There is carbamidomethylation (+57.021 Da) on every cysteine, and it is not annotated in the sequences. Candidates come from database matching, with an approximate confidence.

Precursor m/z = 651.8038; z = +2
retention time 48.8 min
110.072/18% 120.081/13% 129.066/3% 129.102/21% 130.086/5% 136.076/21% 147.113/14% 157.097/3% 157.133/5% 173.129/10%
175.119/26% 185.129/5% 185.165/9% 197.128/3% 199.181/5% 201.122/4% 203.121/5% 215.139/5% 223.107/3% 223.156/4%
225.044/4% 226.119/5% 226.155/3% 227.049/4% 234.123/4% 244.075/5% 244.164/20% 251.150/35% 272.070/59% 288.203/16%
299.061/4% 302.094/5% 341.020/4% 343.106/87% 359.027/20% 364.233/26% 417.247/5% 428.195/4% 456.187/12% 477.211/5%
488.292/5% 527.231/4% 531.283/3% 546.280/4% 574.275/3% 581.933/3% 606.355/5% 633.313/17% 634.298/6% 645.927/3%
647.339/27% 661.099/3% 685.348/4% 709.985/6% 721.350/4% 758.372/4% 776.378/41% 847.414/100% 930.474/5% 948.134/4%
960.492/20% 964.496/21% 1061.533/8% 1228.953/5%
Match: CQ[Ammonia-loss]ALAETEEIR
Certainty: leaning, 75%
Lower-ranked matches: other (doubtful, 25%)
Peak annotations:
157.13 → int(AL-CO)
175.12 → y1
185.13 → int(AL)
244.08 → a2
272.07 → b2
288.20 → y2
343.11 → b3
417.25 → y3
428.20 → a4
456.19 → b4
527.23 → b5
546.28 → y4
647.34 → y5
758.37 → y6-H2O
776.38 → y6
847.41 → y7
960.49 → y8

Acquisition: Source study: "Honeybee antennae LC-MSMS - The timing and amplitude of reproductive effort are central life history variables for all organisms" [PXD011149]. Organism(s): Apis mellifera. Proteolysis was carried out with trypsin. The instrument was Q Exactive.